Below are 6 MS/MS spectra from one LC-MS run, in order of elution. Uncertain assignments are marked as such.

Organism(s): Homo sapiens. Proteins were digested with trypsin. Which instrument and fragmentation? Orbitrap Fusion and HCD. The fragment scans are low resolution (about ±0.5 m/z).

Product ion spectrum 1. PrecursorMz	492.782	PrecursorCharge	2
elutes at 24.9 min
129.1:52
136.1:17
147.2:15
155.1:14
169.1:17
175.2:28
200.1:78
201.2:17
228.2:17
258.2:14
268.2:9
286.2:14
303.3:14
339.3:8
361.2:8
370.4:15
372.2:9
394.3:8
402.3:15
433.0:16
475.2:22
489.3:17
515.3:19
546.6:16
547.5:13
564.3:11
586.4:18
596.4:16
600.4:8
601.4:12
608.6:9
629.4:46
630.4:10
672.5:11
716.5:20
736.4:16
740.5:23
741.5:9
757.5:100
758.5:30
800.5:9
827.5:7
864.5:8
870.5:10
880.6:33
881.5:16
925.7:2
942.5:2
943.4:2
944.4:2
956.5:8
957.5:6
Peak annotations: 175.2 -> y1, 303.3 -> y2, 402.3 -> y3, 515.3 -> y4, 258.2 -> y4^2+, 629.4 -> y5, 757.5 -> y6, 870.5 -> y7, 228.2 -> b2, 286.2 -> y2-NH3, 740.5 -> y6-NH3, 339.3 -> b3-NH3, 200.1 -> a2, 630.4 -> y5 iso1, 741.5 -> y6-NH3 iso1, 758.5 -> y6 iso1
Proposed sequence: NIQNLVQR (almost certain, 99%)
Chemical formula: C41H73N15O13 | Calculated monoisotopic mass: 983.5512 Da | Taxon: Homo sapiens

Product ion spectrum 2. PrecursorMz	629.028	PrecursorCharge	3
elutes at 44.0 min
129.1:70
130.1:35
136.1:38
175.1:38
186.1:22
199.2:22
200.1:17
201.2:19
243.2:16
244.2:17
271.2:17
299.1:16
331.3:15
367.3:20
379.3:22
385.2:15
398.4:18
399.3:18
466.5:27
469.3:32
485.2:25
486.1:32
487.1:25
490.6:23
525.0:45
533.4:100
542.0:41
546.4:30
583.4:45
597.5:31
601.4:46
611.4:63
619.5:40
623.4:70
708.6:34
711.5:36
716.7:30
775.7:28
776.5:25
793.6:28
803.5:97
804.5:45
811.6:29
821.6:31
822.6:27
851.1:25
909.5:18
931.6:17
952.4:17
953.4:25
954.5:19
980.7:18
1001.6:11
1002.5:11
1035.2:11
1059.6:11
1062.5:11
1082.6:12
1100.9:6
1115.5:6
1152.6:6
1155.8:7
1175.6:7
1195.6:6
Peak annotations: 175.1 -> y1, 201.2 -> y3^2+, 803.5 -> y7, 931.6 -> y8, 466.5 -> y8^2+, 1059.6 -> y9, 708.6 -> y12^2+, 583.4 -> b5, 711.5 -> b6, 1082.6 -> b9, 542.0 -> b9^2+, 271.2 -> y2-NH3, 623.4 -> precursor-H2O^3+, 804.5 -> y7 iso1
Proposed sequence: ERALLKDQQPGTFLLR (more likely than not, 70%)

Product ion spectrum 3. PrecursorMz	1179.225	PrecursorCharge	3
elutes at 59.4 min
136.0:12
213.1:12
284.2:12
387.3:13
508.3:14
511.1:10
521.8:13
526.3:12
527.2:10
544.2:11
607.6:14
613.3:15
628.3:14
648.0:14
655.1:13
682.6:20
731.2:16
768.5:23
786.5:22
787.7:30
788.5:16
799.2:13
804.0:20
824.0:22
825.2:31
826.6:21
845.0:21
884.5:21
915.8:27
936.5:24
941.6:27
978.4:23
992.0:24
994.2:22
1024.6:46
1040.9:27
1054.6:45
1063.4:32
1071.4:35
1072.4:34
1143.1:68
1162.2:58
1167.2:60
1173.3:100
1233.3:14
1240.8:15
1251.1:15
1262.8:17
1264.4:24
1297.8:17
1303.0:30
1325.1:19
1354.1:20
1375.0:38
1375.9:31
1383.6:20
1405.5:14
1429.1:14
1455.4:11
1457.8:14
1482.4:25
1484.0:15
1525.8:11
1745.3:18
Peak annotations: no ion series assigned
Proposed sequence: no reliable match

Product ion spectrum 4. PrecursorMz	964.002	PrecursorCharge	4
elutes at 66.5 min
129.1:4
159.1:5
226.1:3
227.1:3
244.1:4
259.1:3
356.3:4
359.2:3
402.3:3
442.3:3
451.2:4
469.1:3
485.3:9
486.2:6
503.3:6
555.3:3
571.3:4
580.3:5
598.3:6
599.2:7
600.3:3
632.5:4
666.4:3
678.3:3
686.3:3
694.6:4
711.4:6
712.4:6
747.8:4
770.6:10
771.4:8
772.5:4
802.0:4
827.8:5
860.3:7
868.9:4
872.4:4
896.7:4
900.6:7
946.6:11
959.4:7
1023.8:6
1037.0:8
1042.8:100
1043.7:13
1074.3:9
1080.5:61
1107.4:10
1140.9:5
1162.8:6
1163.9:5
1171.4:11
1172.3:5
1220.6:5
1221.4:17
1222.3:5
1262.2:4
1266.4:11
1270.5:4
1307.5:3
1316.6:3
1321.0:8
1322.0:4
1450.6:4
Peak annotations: 770.6 -> y14^2+, 1107.4 -> y21^2+, 1171.4 -> y22^2+, 1220.6 -> y23^2+, 1321.0 -> y25^2+, 159.1 -> b2, 402.3 -> b4, 503.3 -> b5, 485.3 -> b5-H2O, 598.3 -> b6-H2O, 599.2 -> b6-NH3, 711.4 -> b7-H2O, 1074.3 -> y30-H2O^3+ or y30-NH3^3+, 600.3 -> b6-NH3 iso1
Proposed sequence: SAENTILPEEETVVQNTSAGKDPLKVENSQVTVAVR (highly likely, 90%)
Chemical formula: C163H274N46O61 | Calculated monoisotopic mass: 3851.9753 Da | Taxon: Homo sapiens

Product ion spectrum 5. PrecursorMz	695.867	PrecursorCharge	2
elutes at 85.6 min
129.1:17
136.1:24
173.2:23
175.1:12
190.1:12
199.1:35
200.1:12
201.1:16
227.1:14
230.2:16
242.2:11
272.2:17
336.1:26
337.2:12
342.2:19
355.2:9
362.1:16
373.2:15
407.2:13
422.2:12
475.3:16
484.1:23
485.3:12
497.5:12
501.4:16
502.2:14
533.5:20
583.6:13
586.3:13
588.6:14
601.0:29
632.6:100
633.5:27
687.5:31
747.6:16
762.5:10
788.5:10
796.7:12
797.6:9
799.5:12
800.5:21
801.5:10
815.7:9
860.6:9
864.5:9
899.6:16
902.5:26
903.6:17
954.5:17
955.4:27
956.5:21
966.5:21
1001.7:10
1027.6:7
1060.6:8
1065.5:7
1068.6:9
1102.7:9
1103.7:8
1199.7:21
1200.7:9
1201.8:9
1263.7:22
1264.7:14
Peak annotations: no ion series assigned
Proposed sequence: unassigned

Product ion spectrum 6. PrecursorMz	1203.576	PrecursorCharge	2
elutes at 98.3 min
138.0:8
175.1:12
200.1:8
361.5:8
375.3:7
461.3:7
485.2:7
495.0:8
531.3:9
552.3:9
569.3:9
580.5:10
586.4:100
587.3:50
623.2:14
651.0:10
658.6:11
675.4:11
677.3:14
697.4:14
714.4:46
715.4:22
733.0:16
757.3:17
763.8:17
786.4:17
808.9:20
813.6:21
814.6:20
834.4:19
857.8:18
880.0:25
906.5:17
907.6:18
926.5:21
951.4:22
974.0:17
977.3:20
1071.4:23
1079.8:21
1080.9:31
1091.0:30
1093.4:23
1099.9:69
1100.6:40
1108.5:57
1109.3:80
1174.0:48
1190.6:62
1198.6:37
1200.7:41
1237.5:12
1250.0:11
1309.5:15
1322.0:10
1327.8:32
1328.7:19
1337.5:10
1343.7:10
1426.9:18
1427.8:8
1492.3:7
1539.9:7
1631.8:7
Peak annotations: no ion series assigned
Proposed sequence: no confident match